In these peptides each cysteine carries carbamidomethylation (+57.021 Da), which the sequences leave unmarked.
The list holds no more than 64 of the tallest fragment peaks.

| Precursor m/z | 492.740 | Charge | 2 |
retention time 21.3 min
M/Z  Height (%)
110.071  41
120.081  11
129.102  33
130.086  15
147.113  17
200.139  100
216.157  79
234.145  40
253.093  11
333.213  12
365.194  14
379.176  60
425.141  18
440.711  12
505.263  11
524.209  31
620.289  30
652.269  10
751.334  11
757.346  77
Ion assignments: a2 (200.139) | y7 (757.346) | y7²⁺ (379.176) | immonium H (110.071) | y2 (234.145) | y1-H2O (129.102) | y6 (620.289) | int. HDGD (425.141) | y1 (147.113) | y1-NH3 (130.086) | b3 (365.194) | y3 (333.213) | b7 (751.334) | y5 (505.263) | int. HD (253.093) | b6 (652.269)
ID: NIHDGDVSK - secure, 99%
Modified residues: none | Calculated monoisotopic mass: 983.4672 Da | Intensity explained: 79% | Backbone bonds with an ion: 6 of 8 | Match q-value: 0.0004 | Source protein: Aspartyl/glutamyl-tRNA(Asn/Gln) amidotransferase subunit B (gatB, B9LA32) | Neutral mass: 983.465 Da | Order not fixed by the main ion series: N1-I2, G5-D6

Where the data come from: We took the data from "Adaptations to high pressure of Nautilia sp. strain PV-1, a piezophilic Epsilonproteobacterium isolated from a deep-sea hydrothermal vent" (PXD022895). The analysed material came from Nautilia sp. PV-1. Sample details: strain: PV-1; material: cells; genome: NZ_CP026530. Digestion of the proteins employed trypsin. Acquisition instrument: Q Exactive HF.